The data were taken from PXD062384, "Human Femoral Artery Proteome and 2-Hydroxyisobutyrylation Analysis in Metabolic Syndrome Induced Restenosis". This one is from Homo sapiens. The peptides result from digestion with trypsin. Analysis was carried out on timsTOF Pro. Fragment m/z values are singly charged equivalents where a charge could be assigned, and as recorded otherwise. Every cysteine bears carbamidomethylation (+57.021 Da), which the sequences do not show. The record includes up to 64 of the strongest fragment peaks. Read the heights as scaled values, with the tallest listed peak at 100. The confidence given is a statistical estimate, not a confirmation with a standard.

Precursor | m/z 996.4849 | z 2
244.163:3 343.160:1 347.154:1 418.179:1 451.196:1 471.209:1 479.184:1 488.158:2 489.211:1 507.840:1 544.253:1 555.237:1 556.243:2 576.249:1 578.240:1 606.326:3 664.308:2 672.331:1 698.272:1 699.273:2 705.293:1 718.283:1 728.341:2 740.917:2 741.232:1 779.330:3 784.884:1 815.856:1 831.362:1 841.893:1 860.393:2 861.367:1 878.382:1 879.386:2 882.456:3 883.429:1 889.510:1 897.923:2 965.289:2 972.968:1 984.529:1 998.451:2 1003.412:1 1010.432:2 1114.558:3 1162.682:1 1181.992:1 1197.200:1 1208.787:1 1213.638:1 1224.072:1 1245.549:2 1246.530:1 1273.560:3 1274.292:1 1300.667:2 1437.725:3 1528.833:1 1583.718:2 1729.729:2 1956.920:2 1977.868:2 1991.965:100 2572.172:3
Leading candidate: PNVDEHSVMTYLSQFPK (very high)
PTMs: none; Formula: C89H134N22O28S; Precursor error: +4.7 ppm; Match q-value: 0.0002; Neutral mass: 1990.955 Da; Specificity: one end was not made by the enzyme
Fragment assignments:
244.16: y2+
555.24: b5+
606.33: y5+
728.34: b13-H2O++
779.33: b7+
860.39: b8-H2O+
861.37: b8-NH3+
882.46: y7+
1114.56: y9+
1213.64: y10+
1245.55: a11+
1273.56: b11+
1300.67: y11+
1437.73: y12+
1583.72: b14-H2O+
1991.97: precursor+